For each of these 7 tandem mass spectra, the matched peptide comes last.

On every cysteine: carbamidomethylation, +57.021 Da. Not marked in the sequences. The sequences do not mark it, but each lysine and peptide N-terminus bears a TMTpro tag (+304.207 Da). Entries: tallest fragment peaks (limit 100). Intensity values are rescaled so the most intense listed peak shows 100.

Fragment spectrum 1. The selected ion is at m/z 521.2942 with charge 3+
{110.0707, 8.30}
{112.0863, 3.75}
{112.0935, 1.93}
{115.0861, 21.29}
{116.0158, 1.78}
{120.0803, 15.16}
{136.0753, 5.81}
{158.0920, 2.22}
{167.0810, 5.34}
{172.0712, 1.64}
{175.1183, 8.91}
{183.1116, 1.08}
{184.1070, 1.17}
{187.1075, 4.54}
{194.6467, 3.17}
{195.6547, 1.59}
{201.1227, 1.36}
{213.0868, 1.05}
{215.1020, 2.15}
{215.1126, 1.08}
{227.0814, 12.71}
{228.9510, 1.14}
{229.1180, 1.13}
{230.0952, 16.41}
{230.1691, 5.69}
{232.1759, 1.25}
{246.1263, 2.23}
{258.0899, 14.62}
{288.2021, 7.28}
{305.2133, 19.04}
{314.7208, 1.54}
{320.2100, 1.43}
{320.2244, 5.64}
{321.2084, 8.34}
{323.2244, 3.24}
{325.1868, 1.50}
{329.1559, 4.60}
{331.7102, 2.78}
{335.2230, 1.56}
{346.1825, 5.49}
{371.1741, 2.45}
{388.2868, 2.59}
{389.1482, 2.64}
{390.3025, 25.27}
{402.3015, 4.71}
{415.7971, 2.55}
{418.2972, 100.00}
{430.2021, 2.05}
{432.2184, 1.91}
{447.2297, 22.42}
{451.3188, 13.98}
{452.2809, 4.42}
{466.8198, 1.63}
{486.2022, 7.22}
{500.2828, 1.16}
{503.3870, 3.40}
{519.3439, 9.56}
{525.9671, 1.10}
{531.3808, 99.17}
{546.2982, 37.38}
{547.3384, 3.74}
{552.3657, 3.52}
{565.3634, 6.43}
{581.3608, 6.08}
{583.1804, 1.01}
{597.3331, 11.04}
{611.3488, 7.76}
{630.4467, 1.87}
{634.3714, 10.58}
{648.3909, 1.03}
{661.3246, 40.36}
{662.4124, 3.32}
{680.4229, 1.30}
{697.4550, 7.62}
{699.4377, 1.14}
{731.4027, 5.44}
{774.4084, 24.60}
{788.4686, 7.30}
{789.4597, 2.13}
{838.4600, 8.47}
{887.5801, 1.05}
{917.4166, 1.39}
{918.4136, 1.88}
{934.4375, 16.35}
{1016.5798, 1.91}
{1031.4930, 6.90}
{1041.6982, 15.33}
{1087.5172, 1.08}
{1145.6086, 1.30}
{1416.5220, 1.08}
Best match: IIPCLDVTNGR
Confidence: 0.99
PTMs: only the fixed ones | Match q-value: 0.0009 | Precursor neutral mass: 1560.861 Da
Annotation:
| m/z | ion |
|---|---|
| 418.2972 | b1 |
| 531.3808 | b2 |
| 661.3246 | y6 |
| 546.2982 | y5 |
| 390.3025 | a1 |
| 774.4084 | y7 |
| 447.2297 | y4 |
| 305.2133 | whole tag |
| 230.0952 | internal PC-CO |
| 934.4375 | y8 |
| 258.0899 | internal PC |
| 175.1183 | y1 |
| 788.4686 | b4 |
| 486.2022 | internal PCLD |
| 1031.4930 | y9 |
| 346.1825 | y3 |
| 329.1559 | y3-NH3 |
| 187.1075 | internal DV-CO |
| 112.0863 | imm. R-NH3 |
| 503.3870 | a2 |
| 389.1482 | internal CLD |
| 371.1741 | internal IPC |
| 158.0920 | y1-NH3 |
| 215.1020 | internal DV |
| 430.2021 | y4-NH3 |
| 1016.5798 | b6 |
| 172.0712 | internal NG |
| 917.4166 | y8-NH3 |
| 201.1227 | internal VT |
| 229.1180 | internal LD |
| 215.1126 | y2-NH3 |
| 183.1116 | internal VT-H2O |

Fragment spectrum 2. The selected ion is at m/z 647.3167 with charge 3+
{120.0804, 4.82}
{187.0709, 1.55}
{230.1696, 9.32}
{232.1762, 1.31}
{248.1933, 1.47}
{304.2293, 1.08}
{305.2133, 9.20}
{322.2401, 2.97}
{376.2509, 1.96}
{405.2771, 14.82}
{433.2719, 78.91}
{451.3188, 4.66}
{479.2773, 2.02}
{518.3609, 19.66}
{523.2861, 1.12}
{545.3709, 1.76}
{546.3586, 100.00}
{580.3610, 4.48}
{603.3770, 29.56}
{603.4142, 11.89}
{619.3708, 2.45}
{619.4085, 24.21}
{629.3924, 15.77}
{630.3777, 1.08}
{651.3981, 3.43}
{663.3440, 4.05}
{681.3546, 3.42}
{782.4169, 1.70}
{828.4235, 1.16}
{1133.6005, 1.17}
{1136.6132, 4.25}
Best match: AM(ox)GTFGEDCAEK
Confidence: 0.90
PTMs: oxidation on M2 | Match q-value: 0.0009 | Precursor neutral mass: 1938.928 Da
Annotation:
| m/z | ion |
|---|---|
| 305.2133 | whole tag |
| 120.0804 | imm. F |
| 451.3188 | y1 |
| 580.3610 | y2 |
| 663.3440 | b4-H2O |
| 651.3981 | y3 |
| 681.3546 | b4 |
| 376.2509 | b1 |
| 828.4235 | b5 |
| 523.2861 | b2 |

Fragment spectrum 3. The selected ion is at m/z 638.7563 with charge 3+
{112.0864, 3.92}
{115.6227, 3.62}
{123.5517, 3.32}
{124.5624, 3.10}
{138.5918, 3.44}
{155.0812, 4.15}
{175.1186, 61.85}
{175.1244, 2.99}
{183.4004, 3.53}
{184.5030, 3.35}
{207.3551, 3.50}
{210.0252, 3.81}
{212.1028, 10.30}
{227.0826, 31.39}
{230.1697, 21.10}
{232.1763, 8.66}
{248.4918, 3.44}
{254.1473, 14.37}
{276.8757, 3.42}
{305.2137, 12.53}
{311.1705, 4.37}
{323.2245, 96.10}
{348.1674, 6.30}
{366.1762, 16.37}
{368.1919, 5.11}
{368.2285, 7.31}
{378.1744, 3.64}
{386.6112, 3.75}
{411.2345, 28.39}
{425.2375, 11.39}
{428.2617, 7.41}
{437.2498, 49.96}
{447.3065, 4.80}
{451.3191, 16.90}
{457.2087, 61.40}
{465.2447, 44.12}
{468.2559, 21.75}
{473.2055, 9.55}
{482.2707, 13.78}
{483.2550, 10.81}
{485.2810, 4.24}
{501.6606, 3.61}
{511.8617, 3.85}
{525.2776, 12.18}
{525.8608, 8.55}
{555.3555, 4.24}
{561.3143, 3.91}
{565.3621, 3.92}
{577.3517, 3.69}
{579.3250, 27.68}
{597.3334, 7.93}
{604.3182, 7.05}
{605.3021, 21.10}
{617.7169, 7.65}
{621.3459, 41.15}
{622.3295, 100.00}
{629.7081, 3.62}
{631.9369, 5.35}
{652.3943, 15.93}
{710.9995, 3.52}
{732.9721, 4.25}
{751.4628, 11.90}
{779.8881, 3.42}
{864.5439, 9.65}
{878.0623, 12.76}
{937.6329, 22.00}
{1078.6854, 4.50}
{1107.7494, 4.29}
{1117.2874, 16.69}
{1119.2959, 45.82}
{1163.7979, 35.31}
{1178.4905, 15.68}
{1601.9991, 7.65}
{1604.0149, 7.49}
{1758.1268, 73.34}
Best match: KVTILVSNK
Confidence: 0.90
PTMs: only the fixed ones | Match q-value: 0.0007 | Precursor neutral mass: 1913.247 Da
Annotation:
| m/z | ion |
|---|---|
| 1163.7979 | b5 |
| 937.6329 | b3 |
| 451.3191 | y1 |
| 652.3943 | y3 |
| 305.2137 | whole tag |
| 751.4628 | y4 |
| 864.5439 | y5 |
| 525.8608 | b4^2+ |
| 631.9369 | b6^2+ |
| 1078.6854 | y7 |
| 565.3621 | y2 |

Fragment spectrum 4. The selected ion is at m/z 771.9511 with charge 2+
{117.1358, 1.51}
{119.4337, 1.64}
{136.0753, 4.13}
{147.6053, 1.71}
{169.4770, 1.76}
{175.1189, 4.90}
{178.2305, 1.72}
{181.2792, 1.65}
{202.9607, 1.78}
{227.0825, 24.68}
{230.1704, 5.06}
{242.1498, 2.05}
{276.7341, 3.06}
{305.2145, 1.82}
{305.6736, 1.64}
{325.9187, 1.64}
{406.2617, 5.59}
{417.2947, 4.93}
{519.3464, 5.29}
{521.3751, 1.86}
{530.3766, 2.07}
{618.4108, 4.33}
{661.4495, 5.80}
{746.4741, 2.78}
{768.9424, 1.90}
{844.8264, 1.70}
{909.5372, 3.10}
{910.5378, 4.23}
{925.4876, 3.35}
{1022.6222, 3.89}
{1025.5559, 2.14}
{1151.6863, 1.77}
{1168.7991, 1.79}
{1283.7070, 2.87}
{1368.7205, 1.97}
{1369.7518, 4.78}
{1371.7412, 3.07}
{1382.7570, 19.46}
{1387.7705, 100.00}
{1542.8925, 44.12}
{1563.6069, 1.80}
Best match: TIVQYLQFAR
Confidence: 0.90
PTMs: only the fixed ones | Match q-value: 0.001 | Precursor neutral mass: 1541.888 Da
Annotation:
| m/z | ion |
|---|---|
| 1542.8925 | parent |
| 406.2617 | b1 |
| 519.3464 | b2 |
| 175.1189 | y1 |
| 618.4108 | b3 |
| 136.0753 | imm. Y |
| 1022.6222 | b6 |
| 925.4876 | y7 |
| 909.5372 | b5 |
| 746.4741 | b4 |
| 305.2145 | whole tag |

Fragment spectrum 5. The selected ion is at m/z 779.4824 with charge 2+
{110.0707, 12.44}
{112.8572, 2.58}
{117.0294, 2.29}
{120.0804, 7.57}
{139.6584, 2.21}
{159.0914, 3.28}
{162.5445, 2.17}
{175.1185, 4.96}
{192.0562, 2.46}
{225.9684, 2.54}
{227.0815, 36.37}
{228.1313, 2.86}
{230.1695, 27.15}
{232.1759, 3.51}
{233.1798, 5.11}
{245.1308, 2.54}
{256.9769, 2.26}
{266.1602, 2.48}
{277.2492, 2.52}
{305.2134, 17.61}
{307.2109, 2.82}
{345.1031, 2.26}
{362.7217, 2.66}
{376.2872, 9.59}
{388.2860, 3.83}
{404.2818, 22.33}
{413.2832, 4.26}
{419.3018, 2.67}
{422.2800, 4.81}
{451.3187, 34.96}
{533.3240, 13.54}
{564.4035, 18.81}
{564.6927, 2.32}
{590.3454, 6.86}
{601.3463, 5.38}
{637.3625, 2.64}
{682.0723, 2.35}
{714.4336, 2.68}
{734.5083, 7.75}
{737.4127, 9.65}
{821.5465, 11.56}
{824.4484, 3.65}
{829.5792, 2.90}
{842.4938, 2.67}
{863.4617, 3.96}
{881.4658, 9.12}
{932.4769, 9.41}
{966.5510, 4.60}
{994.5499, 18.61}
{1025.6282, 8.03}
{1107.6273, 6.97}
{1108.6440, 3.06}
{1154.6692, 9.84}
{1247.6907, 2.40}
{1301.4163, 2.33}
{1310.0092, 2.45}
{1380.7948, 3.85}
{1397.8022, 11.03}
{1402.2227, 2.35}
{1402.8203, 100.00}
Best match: VEGFSGLLK
Confidence: 0.90
PTMs: only the fixed ones | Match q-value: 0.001 | Precursor neutral mass: 1556.950 Da
Annotation:
| m/z | ion |
|---|---|
| 451.3187 | y1 |
| 404.2818 | b1 |
| 564.4035 | y2 |
| 994.5499 | b7 |
| 305.2134 | whole tag |
| 533.3240 | b2 |
| 821.5465 | y5 |
| 1154.6692 | y8 |
| 737.4127 | b4 |
| 376.2872 | a1 |
| 881.4658 | b6 |
| 1025.6282 | y7 |
| 734.5083 | y4 |
| 120.0804 | imm. F |
| 1107.6273 | b8 |
| 590.3454 | b3 |
| 966.5510 | a7 |
| 863.4617 | b6-H2O |
| 824.4484 | b5 |

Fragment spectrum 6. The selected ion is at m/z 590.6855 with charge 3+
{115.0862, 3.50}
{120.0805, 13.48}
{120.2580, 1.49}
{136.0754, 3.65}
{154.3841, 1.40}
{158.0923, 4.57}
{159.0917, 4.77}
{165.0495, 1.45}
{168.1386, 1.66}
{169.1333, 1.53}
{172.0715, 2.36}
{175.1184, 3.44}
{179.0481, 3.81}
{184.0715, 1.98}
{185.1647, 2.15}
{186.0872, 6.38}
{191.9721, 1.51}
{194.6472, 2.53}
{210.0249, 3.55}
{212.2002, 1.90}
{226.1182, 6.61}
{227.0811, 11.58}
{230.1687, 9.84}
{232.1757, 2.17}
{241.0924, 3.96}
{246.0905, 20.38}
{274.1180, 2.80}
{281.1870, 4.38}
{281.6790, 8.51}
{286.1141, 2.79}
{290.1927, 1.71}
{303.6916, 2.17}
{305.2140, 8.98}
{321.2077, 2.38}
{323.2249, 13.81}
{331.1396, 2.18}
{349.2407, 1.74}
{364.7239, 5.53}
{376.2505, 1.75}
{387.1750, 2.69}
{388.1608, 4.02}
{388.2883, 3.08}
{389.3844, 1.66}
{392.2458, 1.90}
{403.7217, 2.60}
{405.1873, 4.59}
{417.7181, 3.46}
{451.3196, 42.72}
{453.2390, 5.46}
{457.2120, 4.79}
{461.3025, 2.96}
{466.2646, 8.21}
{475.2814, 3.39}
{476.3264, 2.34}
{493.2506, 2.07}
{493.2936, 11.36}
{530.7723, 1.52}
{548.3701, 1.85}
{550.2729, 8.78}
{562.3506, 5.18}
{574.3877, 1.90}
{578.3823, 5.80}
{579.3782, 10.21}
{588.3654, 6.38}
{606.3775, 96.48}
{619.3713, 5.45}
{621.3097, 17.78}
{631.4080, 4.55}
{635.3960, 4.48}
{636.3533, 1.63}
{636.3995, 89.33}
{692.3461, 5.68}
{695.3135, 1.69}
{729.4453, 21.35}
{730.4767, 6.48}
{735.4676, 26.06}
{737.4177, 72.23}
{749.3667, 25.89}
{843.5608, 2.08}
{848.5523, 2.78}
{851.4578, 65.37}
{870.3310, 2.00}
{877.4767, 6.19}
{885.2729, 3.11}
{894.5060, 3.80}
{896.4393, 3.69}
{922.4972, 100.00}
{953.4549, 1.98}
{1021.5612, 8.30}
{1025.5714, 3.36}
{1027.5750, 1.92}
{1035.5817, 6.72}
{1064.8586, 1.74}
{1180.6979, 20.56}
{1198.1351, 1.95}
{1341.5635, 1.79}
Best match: STLMNALVGQK
Confidence: 0.99
PTMs: only the fixed ones | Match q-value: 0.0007 | Precursor neutral mass: 1769.035 Da
Annotation:
| m/z | ion |
|---|---|
| 922.4972 | b6 |
| 606.3775 | b3 |
| 636.3995 | y3 |
| 737.4177 | b4 |
| 851.4578 | b5 |
| 451.3196 | y1 |
| 735.4676 | y4 |
| 246.0905 | internal MN |
| 493.2936 | b2 |
| 579.3782 | y2 |
| 305.2140 | whole tag |
| 281.6790 | y2-NH3^2+ |
| 1035.5817 | b7 |
| 588.3654 | b3-H2O |
| 186.0872 | internal NA |
| 578.3823 | a3 |
| 619.3713 | y3-NH3 |
| 562.3506 | y2-NH3 |
| 158.0923 | internal NA-CO |
| 894.5060 | a6 |
| 475.2814 | b2-H2O |
| 848.5523 | y5 |
| 392.2458 | b1 |
| 290.1927 | y2^2+ |

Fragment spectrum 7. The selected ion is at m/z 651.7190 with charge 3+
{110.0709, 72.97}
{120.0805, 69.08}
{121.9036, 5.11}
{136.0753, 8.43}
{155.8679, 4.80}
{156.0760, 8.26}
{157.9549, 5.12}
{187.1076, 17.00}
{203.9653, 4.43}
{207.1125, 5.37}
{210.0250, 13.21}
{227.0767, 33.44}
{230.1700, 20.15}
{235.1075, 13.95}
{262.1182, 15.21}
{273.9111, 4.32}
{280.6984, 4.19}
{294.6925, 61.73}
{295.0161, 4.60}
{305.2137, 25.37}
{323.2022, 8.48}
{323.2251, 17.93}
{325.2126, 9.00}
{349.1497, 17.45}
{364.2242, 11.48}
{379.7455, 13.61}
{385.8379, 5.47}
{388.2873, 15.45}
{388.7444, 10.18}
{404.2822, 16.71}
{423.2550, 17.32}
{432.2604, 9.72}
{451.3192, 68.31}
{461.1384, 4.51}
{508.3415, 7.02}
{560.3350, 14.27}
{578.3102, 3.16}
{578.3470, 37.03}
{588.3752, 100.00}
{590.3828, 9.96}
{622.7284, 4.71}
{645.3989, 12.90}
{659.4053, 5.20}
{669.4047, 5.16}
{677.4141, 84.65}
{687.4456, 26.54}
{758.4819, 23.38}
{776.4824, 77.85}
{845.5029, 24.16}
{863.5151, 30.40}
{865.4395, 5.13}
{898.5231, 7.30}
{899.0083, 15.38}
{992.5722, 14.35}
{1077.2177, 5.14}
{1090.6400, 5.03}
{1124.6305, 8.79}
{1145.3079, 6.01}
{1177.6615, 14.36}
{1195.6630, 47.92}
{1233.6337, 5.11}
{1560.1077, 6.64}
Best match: VSSVVSFNAAVHK
Confidence: 0.99
PTMs: only the fixed ones | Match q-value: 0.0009 | Precursor neutral mass: 1952.135 Da
Annotation:
| m/z | ion |
|---|---|
| 588.3752 | y2 |
| 677.4141 | b4 |
| 776.4824 | b5 |
| 110.0709 | imm. H |
| 120.0805 | imm. F |
| 451.3192 | y1 |
| 294.6925 | y2^2+ |
| 1195.6630 | b9 |
| 578.3470 | b3 |
| 863.5151 | b6 |
| 687.4456 | y3 |
| 305.2137 | whole tag |
| 845.5029 | b6-H2O |
| 758.4819 | y4 |
| 349.1497 | internal SFN |
| 187.1076 | internal SV |
| 404.2822 | b1 |
| 262.1182 | internal FN |
| 1177.6615 | y8 |
| 992.5722 | b7-H2O |
| 560.3350 | b3-H2O |
| 235.1075 | internal SF |
| 379.7455 | y4^2+ |
| 1124.6305 | b8 |
| 207.1125 | internal SF-CO |
| 659.4053 | b4-H2O |
| 1090.6400 | y7 |

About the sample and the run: Protease for the digest: trypsin. Acquired on Orbitrap Exploris 480. Multiply charged fragments may be listed at their singly charged m/z, since the data were charge-deconvoluted.